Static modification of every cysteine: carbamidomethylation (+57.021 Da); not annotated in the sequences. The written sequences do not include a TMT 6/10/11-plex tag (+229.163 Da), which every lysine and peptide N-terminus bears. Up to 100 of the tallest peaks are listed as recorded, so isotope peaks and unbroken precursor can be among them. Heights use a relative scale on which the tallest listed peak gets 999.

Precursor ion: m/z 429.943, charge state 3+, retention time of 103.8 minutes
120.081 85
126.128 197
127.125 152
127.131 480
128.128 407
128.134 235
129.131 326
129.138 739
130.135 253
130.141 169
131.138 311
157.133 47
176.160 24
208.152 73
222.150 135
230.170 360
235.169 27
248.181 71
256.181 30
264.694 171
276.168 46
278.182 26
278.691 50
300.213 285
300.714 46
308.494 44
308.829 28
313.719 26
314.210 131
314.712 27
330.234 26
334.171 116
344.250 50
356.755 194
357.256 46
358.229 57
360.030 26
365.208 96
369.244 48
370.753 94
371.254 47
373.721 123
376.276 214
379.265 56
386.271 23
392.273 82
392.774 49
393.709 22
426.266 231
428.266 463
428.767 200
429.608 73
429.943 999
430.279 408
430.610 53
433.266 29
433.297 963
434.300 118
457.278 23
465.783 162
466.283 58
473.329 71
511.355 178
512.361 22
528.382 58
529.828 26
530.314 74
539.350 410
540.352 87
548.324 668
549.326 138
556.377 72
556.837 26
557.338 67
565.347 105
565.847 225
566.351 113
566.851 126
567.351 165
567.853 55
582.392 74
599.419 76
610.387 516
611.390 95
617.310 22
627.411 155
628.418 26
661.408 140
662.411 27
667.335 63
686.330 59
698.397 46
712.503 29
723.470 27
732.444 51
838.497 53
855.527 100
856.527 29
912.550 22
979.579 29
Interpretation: RGLALDGK
Conf.: more likely than not
Other contenders: RGIALDGK (less likely)
Interpreted peaks (top candidate):
ion	m/z
y1	376.276
y2	433.297
y3	548.324
y4	661.408
y5	732.444
b1	386.271
b2(2+)	222.150
b3	556.377
b3(2+)	278.691
b4	627.411
b4(2+)	314.210
b5(2+)	370.753
b6	855.527
b6(2+)	428.266
b7	912.550
y3-H2O	530.314
b2-NH3	426.266
b3-NH3	539.350
b4-NH3	610.387
b5-NH3	723.470
b6-NH3	838.497
a3	528.382
a4	599.419
precursor(3+)	429.943
whole tag	230.170
tag reporter	126.128
tag reporter	127.125
tag reporter	127.131
tag reporter	128.128
tag reporter	128.134
tag reporter	129.131
tag reporter	129.138
tag reporter	130.135
tag reporter	130.141
tag reporter	131.138
b4(2+) 13C	314.712
b5(2+) 13C	371.254
b6(2+) 13C	428.767
precursor(3+) 13C	430.279
precursor(3+) 13C2	430.610
y2 13C	434.300
b3-NH3 13C	540.352
y3 13C	549.326
b4-NH3 13C	611.390
b4 13C	628.418
y4 13C	662.411
b6 13C	856.527

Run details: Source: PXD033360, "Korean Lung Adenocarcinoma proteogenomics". Species of origin: Homo sapiens. Conditions of this sample: material: lung tissue; clinical group: never-smoker lung adenocarcinoma without EGFR or ALK alteration; extract: tryptic peptides, high-pH reversed-phase fraction, global proteome; fraction: 11. The protease used was trypsin. Instrument: Q Exactive; fragmentation: HCD.